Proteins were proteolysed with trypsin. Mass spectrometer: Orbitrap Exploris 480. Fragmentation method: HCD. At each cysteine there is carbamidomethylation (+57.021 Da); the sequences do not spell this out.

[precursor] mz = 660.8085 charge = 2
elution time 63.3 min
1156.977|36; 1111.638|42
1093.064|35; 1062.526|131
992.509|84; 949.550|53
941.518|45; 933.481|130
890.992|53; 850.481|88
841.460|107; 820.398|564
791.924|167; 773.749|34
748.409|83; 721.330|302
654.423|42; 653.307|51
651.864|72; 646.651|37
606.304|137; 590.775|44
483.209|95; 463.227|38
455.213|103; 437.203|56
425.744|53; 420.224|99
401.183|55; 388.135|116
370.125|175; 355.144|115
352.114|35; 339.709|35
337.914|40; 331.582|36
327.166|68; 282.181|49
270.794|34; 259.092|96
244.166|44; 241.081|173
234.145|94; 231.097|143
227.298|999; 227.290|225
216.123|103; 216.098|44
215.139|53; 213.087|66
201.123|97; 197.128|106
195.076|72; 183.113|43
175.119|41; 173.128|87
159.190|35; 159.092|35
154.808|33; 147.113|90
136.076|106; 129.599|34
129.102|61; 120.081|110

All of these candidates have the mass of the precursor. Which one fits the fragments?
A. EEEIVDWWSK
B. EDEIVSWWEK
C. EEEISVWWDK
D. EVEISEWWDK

Result: A, EEEIVDWWSK. Matched ions (b and y): 10 for A, 1 for B, 6 for C and 1 for D.

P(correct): 0.99
Assigned peaks: 129.10 -> y1-H2O+, 147.11 -> y1+, 159.09 -> Imm-W, 231.10 -> a2+, 234.15 -> y2+, 241.08 -> b2-H2O+, 259.09 -> b2+, 370.13 -> b3-H2O+, 388.14 -> b3+, 401.18 -> int(VDW), 420.22 -> y3+, 483.21 -> b4-H2O+, 606.30 -> y4+, 721.33 -> y5+, 820.40 -> y6+, 933.48 -> y7+, 1062.53 -> y8+